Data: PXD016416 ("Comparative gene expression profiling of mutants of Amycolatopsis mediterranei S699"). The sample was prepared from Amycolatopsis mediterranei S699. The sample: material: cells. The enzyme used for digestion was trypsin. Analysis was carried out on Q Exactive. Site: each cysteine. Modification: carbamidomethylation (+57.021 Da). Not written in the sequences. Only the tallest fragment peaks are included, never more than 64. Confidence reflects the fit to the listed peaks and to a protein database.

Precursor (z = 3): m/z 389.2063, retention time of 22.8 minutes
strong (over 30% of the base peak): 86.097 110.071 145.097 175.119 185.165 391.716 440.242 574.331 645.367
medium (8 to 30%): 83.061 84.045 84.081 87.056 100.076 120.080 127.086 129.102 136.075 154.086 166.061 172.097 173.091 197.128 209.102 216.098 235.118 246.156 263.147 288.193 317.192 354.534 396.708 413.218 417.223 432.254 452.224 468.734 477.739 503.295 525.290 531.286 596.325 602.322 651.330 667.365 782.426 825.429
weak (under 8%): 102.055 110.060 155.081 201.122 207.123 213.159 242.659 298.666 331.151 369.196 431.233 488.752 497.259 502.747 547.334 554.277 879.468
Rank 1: ATNPHAAAGSLR
Est. probability: 0.99
Modifications: none
Theoretical neutral mass: 1164.6000 Da
Source protein: UDP-N-acetylmuramoylalanine--D-glutamate ligase (murD, A0A9R0P231)
Residues: 334-345
Taxon: Amycolatopsis mediterranei
Neutral mass: 1164.597 Da
Order taken from the database: A1-T2, G9-L11
Fragment assignments: 86.097 (imm. L/I), 87.056 (imm. N), 110.071 (imm. H), 145.097 (a2), 155.081 (b2-18), 173.091 (b2), 175.119 (y1), 201.122 (internal-SL), 207.123 (internal-PH-28), 209.102 (internal-HA), 216.098 (internal-TN), 235.118 (internal-PH), 391.716 (y8(2+)), 431.233 (y9-18(2+)), 432.254 (y4), 440.242 (y9(2+)), 488.752 (y10-17(2+)), 497.259 (y10(2+)), 503.295 (y5), 574.331 (y6), 645.367 (y7), 782.426 (y8), 879.468 (y9)